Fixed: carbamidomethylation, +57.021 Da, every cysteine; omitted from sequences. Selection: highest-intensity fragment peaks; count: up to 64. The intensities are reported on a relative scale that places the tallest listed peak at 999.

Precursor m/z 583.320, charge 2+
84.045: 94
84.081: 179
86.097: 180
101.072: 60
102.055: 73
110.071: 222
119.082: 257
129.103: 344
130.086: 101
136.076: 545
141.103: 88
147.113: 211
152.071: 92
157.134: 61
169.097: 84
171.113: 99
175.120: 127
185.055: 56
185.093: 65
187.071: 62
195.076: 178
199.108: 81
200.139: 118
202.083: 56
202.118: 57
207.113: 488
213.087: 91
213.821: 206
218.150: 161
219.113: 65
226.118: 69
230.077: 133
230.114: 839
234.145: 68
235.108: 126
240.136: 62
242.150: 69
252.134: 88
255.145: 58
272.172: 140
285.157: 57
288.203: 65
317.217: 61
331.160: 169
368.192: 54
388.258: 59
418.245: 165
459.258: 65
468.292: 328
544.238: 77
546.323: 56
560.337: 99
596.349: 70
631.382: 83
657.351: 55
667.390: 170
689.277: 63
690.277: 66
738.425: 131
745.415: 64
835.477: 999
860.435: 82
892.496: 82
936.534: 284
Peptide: TQTPAAQPVPR
Assignment confidence: very high, 99%
Molecular formula: C50H84N16O16; Theoretical neutral mass: 1164.6251 Da; Explained intensity: 41%; Neutral mass: 1164.625 Da
Fragment ions:
- 835.477: y8
- 230.114: b2
- 468.292: y4
- 936.534: y9
- 667.390: y6
- 331.160: b3
- 418.245: y8^2
- 272.172: y2
- 738.425: y7
- 175.120: y1
- 84.045: imm Q-17
- 213.087: b2-17
- 596.349: y5
- 240.136: int. PAA
- 101.072: imm Q
- 255.145: y2-17
- 202.118: a2
- 368.192: int. PAAQ

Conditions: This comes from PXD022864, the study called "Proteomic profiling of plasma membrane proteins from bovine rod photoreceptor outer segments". Species in the dataset: Bos taurus and Mus musculus. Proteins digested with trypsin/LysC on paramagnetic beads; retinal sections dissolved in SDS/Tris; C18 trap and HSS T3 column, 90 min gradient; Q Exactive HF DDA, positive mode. Sample conditions: material: retina serial section; section number: 6. Digestion enzyme: trypsin. MS instrument: Q Exactive HF | fragmentation: HCD.